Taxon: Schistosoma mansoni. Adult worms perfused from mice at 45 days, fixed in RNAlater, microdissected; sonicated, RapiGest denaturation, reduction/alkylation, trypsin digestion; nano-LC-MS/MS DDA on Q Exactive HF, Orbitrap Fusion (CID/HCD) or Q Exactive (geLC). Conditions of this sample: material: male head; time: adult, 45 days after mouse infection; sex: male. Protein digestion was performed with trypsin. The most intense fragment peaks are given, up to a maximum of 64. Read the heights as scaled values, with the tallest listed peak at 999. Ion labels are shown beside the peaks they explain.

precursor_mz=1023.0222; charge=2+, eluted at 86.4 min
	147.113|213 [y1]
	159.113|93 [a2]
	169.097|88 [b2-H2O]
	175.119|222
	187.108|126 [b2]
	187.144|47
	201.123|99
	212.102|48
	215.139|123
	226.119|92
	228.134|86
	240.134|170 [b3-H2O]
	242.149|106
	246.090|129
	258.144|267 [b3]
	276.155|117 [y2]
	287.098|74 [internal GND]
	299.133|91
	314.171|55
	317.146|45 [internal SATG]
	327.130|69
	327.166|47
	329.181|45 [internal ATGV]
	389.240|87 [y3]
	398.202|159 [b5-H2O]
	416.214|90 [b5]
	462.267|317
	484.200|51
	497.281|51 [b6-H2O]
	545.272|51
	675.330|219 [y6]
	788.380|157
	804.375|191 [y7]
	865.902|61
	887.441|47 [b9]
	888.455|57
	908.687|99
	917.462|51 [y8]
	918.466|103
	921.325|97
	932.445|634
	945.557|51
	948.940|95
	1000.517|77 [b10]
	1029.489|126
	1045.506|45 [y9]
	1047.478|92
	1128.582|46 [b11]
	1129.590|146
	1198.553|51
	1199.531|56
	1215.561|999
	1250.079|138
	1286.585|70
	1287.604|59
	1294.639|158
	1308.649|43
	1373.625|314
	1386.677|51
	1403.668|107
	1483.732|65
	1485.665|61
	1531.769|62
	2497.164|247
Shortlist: {"VSATGVKDEIQIEGNDIEK": "99%"}
Chemical formula: C86H145N23O34; Intensity explained: 28%; Cleavages seen: 11 of 18; Taxon: Schistosoma mansoni; Precursor neutral mass: 2044.030 Da; Residues the ladder does not order: V1-S2, T4-G5, V6-E9, G14-D16